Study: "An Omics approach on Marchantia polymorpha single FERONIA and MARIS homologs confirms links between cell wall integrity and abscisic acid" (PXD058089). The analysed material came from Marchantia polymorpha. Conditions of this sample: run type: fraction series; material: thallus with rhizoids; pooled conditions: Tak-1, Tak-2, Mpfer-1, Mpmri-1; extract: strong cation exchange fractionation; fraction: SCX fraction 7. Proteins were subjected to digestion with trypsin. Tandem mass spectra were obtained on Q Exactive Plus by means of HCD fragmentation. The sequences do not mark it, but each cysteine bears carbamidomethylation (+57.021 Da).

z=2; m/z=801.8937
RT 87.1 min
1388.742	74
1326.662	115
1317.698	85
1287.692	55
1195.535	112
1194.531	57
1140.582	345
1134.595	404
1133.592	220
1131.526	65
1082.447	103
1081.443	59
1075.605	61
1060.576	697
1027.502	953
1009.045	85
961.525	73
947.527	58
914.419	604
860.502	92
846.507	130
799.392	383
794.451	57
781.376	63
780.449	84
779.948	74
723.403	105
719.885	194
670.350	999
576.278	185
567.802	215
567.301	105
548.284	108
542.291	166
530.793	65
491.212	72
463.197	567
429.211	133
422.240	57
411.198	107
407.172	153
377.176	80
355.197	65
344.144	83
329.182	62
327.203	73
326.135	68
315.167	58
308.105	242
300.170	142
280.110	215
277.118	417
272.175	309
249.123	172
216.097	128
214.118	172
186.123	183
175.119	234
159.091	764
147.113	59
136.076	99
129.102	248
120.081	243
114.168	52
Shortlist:
* FEWILDEPPVSDR, probability 0.99
Modifications: none
Precursor error: +0.2 ppm
Residues whose order the peaks leave open: F1-E2, P8-V10, S11-D12
Fragment matches:
670.350 y6
1027.502 y9
159.091 W immonium
914.419 y8
463.197 b3
277.118 b2
799.392 y7
1140.582 y10
272.175 internal WI-CO
120.081 F immonium
175.119 y1
576.278 b4
249.123 a2
300.170 internal WI
429.211 internal EWI
1326.662 y11
548.284 a4
377.176 y3
781.376 y7-H2O